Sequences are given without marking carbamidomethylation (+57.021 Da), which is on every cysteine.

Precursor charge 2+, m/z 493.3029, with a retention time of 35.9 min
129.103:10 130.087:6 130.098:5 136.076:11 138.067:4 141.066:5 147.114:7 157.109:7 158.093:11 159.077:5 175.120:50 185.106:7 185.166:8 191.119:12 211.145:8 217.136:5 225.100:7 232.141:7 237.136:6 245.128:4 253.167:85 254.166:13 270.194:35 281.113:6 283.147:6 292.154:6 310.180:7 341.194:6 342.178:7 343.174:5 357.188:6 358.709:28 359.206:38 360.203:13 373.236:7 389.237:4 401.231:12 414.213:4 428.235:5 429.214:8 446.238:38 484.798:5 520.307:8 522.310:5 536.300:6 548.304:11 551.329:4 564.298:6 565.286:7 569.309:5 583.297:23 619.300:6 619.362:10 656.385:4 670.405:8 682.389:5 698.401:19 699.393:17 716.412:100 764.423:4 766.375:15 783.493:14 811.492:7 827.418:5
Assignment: no reliable match

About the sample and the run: The material is from Homo sapiens. The sample: material: lens fiber cells; extract: urea-insoluble fraction; lens region: inner nucleus. Peptides were produced with trypsin as the protease. Mass spectrometer: Q Exactive. Fragmentation method: HCD.